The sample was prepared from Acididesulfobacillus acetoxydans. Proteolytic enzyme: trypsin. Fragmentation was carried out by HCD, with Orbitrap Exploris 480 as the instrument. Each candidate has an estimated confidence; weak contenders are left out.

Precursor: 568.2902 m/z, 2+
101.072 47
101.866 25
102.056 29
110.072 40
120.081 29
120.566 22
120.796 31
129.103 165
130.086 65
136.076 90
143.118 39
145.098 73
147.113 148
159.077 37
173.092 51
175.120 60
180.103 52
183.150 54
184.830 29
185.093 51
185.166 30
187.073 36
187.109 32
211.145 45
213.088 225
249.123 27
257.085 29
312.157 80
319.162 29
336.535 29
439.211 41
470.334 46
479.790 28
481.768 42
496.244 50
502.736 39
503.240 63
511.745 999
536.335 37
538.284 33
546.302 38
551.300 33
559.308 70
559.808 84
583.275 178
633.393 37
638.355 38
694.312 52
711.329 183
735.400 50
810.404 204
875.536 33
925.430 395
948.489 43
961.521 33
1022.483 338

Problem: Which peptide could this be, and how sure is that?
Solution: IPDVQSGYEK [confident]

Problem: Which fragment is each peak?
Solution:
147.113 y1
496.244 y4
583.275 y5
711.329 y6
810.404 y7
925.430 y8
1022.483 y9
511.745 y9^2
211.145 b2
129.103 y1-18
130.086 y1-17
694.312 y6-17
502.736 y9-18^2
183.150 a2
185.093 int PD-28
213.088 int PD
312.157 int PDV
101.072 imm Q
102.056 imm E
136.076 imm Y

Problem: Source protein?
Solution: Methyltransferase (DEACI_1353, A0A8S0Y2N6), residues 327 to 336.

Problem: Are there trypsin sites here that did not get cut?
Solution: There are none.